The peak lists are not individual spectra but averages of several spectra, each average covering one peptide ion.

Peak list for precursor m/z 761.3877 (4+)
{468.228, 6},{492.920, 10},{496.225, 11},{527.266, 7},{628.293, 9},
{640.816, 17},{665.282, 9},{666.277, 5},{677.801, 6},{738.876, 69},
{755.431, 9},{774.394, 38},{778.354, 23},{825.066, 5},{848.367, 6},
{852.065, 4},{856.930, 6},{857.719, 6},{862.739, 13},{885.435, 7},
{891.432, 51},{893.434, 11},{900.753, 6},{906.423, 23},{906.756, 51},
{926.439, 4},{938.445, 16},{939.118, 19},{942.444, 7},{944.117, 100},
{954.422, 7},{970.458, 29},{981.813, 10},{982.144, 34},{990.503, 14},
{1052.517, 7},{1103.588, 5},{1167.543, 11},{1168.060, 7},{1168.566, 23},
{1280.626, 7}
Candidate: VIIMNHPGQIGN[Deamidated]GYAPVLDC[Carbamidomethyl]HTSHIAVK
Reliability: 0.99
Could also be: none close
Mods: deamidation on N12 and carbamidomethylation on C20
Formula: C134H212N38O39S2
Share of listed intensity explained: 66%
Bonds covered: 13 of 27
Species: Zea mays
Residues the ladder does not order: N5-H6, P7-Q9, G11-Y14, P16-V17, C20-H21, T22-K28
Ions assigned: 492.920 -> y13 3+, 496.225 -> int. IMNH, 640.816 -> y11 2+, 738.876 -> y13 2+, 755.431 -> y7, 774.394 -> y14 2+, 862.739 -> y24 3+, 906.423 -> y25 3+, 906.756 -> y25 3+ M+1, 944.117 -> y26 3+, 970.458 -> y18 2+, 981.813 -> y27 3+, 982.144 -> y27 3+ M+1, 990.503 -> b9, 1052.517 -> y9, 1103.588 -> b10, 1167.543 -> y10, 1168.060 -> y22 2+, 1280.626 -> y11

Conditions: The biological material was derived from Zea mays. The data were collected using CID fragmentation.